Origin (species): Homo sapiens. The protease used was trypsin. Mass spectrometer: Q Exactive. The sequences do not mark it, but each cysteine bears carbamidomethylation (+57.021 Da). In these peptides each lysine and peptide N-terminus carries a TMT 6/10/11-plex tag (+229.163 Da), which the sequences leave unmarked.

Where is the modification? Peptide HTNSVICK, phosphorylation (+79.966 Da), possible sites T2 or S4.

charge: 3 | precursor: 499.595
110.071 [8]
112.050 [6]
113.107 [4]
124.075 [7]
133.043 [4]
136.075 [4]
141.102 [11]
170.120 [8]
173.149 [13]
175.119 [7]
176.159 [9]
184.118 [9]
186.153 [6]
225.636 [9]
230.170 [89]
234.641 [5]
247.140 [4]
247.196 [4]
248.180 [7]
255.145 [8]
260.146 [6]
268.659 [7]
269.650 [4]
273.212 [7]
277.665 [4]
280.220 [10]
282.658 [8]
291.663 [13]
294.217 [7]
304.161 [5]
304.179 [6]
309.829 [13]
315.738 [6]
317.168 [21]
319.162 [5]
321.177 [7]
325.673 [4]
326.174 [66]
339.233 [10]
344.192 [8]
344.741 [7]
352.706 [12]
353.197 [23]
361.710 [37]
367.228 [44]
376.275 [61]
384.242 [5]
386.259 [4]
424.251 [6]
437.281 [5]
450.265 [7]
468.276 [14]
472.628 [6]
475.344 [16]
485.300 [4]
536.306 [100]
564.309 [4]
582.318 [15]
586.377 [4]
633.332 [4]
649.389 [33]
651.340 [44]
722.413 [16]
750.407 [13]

The ion evidence from b3 2+ at 291.663, b2 at 468.276 and b3 at 582.318 matches a modified S4 and not a modification on T2. So it is S4: HTNS(ph)VICK.

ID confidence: 0.99
What each peak is:
y1 376.275
y2 536.306
y2 2+ 268.659
y3 649.389
b1 367.228
b1 2+ 184.118
b2 468.276
b2 2+ 234.641
b3 582.318
b3 2+ 291.663
y2-NH3 2+ 260.146
b2-H2O 450.265
b2-H2O 2+ 225.636
b3-H2O 564.309
b3-H2O 2+ 282.658
b4-H3PO4 651.340
b4-H3PO4 2+ 326.174
b5-H3PO4 750.407
a1 339.233
immonium H 110.071
immonium C(cam) 133.043
cleaved tag 230.170